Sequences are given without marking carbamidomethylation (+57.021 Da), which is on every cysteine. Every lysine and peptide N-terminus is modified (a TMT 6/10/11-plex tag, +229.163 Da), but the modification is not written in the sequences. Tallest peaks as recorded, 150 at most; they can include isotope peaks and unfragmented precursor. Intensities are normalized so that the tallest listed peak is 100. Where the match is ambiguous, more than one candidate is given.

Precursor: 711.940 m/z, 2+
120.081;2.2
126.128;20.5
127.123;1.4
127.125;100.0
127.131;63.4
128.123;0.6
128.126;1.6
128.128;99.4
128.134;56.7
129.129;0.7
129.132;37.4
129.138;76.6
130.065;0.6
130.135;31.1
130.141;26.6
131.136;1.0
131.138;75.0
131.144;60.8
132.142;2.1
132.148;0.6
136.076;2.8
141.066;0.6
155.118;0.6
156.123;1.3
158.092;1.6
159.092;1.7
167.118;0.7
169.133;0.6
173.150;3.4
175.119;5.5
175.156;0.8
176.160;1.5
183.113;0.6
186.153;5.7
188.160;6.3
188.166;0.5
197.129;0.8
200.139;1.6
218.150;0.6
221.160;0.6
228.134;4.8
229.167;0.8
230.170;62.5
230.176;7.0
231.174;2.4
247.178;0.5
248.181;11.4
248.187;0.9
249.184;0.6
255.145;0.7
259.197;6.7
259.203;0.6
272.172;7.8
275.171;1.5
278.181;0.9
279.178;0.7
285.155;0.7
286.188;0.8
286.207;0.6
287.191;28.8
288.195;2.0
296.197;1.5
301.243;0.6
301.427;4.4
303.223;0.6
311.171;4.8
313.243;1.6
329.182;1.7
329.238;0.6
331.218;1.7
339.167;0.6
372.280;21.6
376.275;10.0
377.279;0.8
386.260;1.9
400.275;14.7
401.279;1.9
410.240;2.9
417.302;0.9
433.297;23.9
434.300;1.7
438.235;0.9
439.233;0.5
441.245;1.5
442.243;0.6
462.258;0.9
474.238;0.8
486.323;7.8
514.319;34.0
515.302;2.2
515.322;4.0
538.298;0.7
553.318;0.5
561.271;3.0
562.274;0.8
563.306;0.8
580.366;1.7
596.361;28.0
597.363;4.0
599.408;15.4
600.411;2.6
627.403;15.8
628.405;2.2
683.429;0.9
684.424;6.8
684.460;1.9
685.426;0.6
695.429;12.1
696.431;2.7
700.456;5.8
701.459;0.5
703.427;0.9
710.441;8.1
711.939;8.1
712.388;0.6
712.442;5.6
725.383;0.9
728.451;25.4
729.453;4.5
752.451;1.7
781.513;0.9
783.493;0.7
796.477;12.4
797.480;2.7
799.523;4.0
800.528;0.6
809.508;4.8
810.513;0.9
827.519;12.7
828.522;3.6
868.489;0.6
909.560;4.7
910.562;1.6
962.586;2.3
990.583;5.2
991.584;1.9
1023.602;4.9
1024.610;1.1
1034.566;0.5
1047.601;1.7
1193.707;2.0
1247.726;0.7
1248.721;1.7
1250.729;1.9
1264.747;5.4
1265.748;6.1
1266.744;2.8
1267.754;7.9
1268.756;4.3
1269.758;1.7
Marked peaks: 376.275 -> y1 +K | 433.297 -> y2 +G | 596.361 -> y3 +Y | 695.429 -> y4 +V | 796.477 -> y5 +T | 909.560 -> y6 +L | 1023.602 -> y7 +N | 287.191 -> b1 +G | 400.275 -> b2 +I | 514.319 -> b3 +N | 627.403 -> b4 +L | 728.451 -> b5 +T | 827.519 -> b6 +V | 990.583 -> b7 +Y | 1047.601 -> b8 +G | 809.508 -> b6-H2O | 259.197 -> a1 | 372.280 -> a2 | 486.323 -> a3 | 599.408 -> a4 | 700.456 -> a5 | 799.523 -> a6 | 962.586 -> a7 | 703.427 -> prec-NH3++ | 711.939 -> prec++ | 200.139 -> IN-CO internal | 228.134 -> IN internal | 311.171 -> NLT-H2O internal | 329.182 -> NLT internal | 136.076 -> imm. Y | 230.170 -> tag ion | 126.128 -> reporter ion | 127.123 -> reporter ion | 127.125 -> reporter ion | 127.131 -> reporter ion | 128.123 -> reporter ion | 128.126 -> reporter ion | 128.128 -> reporter ion | 128.134 -> reporter ion | 129.129 -> reporter ion | 129.132 -> reporter ion | 129.138 -> reporter ion | 130.135 -> reporter ion | 130.141 -> reporter ion | 131.136 -> reporter ion | 131.138 -> reporter ion | 131.144 -> reporter ion | 132.142 -> reporter ion 13C | 132.148 -> reporter ion 13C | 231.174 -> tag ion 13C | 288.195 -> b1 13C | 377.279 -> y1 13C | 401.279 -> b2 13C | 434.300 -> y2 13C | 515.322 -> b3 13C | 597.363 -> y3 13C | 600.411 -> a4 13C | 628.405 -> b4 13C | 696.431 -> y4 13C | 701.459 -> a5 13C | 712.442 -> prec++ 13C | 729.453 -> b5 13C | 797.480 -> y5 13C | 800.528 -> a6 13C | 810.513 -> b6-H2O 13C | 828.522 -> b6 13C | 910.562 -> y6 13C | 991.584 -> b7 13C | 1024.610 -> y7 13C
Interpretation: GINLTVYGK
Confidence: 0.99
Also possible: n/a
PTMs: only the fixed ones
Chemical formula: C60[13C]8H113N13[15N]2O17
Explained intensity: 87%
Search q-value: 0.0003
Source protein: EF-hand domain-containing protein 1 (Efhc1, Q9D9T8)
Protein's organism: Mus musculus
Measured neutral mass: 1421.865 Da

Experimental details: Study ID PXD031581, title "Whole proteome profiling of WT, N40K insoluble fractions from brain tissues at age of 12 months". The sample was sourced from Mus musculus. The sample: run type: fraction series; material: hippocampus; time: 12 months of age; extract: RIPA-insoluble fraction (8 M urea, 2% SDS); tmt mix: wild type and N40K transgenic; fraction: 29. The protease used was trypsin. Peptides were fragmented with HCD and the spectra were recorded on Q Exactive HF.